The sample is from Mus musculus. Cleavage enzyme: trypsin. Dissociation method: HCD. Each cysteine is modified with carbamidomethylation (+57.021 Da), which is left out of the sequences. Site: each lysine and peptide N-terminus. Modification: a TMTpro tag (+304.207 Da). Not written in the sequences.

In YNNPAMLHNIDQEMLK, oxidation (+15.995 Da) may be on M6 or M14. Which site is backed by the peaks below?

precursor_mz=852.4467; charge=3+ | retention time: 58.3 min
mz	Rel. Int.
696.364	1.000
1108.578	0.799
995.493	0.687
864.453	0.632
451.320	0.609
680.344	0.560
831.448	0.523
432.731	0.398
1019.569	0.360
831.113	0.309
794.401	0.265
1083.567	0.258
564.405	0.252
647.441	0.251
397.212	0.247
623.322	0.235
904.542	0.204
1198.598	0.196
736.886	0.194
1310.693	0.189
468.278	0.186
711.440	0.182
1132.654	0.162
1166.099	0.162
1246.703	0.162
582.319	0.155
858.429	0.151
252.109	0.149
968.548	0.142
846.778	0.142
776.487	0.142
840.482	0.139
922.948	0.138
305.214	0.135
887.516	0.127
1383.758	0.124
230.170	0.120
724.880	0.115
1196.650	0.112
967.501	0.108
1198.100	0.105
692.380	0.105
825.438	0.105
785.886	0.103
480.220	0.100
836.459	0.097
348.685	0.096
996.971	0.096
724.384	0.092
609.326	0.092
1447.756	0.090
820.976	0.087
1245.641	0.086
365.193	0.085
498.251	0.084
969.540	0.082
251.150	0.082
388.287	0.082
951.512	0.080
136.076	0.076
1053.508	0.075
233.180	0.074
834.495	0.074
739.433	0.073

So it is M14: YNNPAMLHNIDQEM(ox)LK. On the basis of b9^2 at 680.344, b6 at 995.493 and b7 at 1108.578, the site that fits is M14, not M6.

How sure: 0.99
Annotation: 451.320 y1; 564.405 y2; 711.440 y3; 840.482 y4; 968.548 y5; 1083.567 y6; 1196.650 y7; 1310.693 y8; 1447.756 y9; 724.384 y9^2; 468.278 b1; 582.319 b2; 696.364 b3; 864.453 b5; 995.493 b6; 1108.578 b7; 1245.641 b8; 623.322 b8^2; 680.344 b9^2; 736.886 b10^2; 794.401 b11^2; 858.429 b12^2; 922.948 b13^2; 647.441 y3-CH4SO; 776.487 y4-CH4SO; 904.542 y5-CH4SO; 951.512 y5-NH3; 1019.569 y6-CH4SO; 1132.654 y7-CH4SO; 1246.703 y8-CH4SO; 1383.758 y9-CH4SO; 692.380 y9-CH4SO^2; 785.886 b11-NH3^2; 836.459 a5; 967.501 a6; 831.113 precursor-CH4SO^3; 846.778 precursor-NH3^3; 251.150 int. LH; 252.109 int. HN; 365.193 int. LHN; 480.220 int. HNID; 136.076 immonium Y; 305.214 tag ion; 724.880 y9^2+i; 831.448 precursor-CH4SO^3+i